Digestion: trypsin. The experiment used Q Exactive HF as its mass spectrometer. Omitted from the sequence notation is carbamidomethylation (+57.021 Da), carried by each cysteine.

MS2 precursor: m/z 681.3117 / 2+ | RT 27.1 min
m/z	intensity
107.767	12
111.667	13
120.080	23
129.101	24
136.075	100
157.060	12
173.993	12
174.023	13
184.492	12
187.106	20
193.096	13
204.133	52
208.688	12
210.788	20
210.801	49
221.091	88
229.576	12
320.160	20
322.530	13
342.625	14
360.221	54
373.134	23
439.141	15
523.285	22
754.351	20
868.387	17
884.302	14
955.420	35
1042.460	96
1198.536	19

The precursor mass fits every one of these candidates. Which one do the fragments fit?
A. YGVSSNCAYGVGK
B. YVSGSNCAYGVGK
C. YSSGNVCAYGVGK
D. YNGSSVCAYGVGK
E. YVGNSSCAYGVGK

YGVSSNCAYGVGK, labeled A. Matching b and y ions: 10 for A, 7 for B, 5 for C, 5 for D and 7 for E.

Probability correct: 99%
Annotated peaks: 204.133 y(2) | 360.221 y(4) | 523.285 y(5) | 754.351 y(7) | 868.387 y(8) | 955.420 y(9) | 1042.460 y(10) | 1198.536 y(12) | 221.091 b(2) | 320.160 b(3) | 129.101 y(1)-H2O | 187.106 y(2)-NH3 | 193.096 a(2) | 136.075 Imm-Y